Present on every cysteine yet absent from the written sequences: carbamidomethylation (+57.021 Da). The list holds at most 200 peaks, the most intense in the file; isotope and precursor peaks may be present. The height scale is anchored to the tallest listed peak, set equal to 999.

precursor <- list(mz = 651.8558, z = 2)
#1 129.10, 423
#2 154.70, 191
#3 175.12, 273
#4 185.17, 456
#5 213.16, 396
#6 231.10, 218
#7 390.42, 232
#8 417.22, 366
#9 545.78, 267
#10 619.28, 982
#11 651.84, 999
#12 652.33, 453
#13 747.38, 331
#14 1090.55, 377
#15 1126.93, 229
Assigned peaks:
* 175.12 = y(1)+
* 417.22 = y(3)+
* 619.28 = y(5)+
* 747.38 = y(6)+
* 1090.55 = y(9)+
* 545.78 = y(9)++
* 213.16 = b(2)+
* 185.17 = a(2)+
* 231.10 = int TE
Ranking: {"VLTELKSDNQR": "99%"}
PTMs: none | Monoisotopic mass: 1301.6939 Da | Precursor error: +2.4 ppm | Cleavages seen: 5 of 10 | From protein: Protein phosphatase 1 regulatory subunit 12B (PPP1R12B, O60237) | Residues: 955-965 | Organism: Homo sapiens | Measured neutral mass: 1301.697 Da | Residues the ladder does not order: V1-L2, T3-L5, S7-D8, N9-Q10

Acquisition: Biological source: Homo sapiens. Sample conditions: run type: fraction series; material: kidney cortex biopsy, pooled; fraction: gel slice 20. Enzyme: trypsin. Instrument used: Q Exactive HF.